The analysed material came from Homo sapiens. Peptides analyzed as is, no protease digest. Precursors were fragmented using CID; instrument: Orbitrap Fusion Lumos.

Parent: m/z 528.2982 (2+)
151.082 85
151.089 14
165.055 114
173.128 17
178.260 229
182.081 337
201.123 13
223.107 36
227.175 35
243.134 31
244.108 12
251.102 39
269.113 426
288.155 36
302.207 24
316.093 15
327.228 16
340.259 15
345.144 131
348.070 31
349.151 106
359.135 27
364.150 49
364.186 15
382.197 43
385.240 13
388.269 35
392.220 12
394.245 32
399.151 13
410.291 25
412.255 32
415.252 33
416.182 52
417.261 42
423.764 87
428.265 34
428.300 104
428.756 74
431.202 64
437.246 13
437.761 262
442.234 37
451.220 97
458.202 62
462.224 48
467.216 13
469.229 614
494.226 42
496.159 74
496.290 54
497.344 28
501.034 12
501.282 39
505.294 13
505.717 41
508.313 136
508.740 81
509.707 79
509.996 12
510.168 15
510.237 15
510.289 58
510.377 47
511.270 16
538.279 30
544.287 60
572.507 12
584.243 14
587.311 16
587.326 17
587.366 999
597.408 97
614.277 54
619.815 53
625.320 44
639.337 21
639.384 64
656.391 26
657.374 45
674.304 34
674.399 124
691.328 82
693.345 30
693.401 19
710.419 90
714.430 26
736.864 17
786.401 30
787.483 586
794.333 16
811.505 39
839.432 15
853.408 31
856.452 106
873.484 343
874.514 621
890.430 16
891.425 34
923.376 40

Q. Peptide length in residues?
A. 9 residues in total.

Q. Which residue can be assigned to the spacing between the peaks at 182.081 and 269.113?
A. Peak-to-peak difference 87.032; matches serine (S), residue mass 87.032.

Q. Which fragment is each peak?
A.
y1+ +Y: 182.081
y2+ +S: 269.113
y3+ +L: 382.197
y4+ +S: 469.229
y6+ +GI: 639.337
y7+ +F: 786.401
b3+ +RLF: 417.261
b5+ +GI: 587.366
b6+ +S: 674.399
b7+ +L: 787.483
b7++: 394.245
b8+ +S: 874.514
b8++: 437.761
y2-H2O+: 251.102
y3-H2O+: 364.186
y4-H2O+: 451.220
b6-H2O+: 656.391
b6-NH3+: 657.374
b7-H2O++: 385.240
b8-H2O++: 428.756
internal-IS-CO: 173.128
internal-IS: 201.123
internal-SLS: 288.155

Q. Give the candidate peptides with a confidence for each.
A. RLFGISLSY
Estimated confidence: secure
Likely interfering peptide: LLANINAYY (2+, m/z 527.78): b2+ 227.175, y2+ 345.144, b4+ 412.255, y3+ 416.182, b6+ 639.384, b7+ 710.419, b8+ 873.484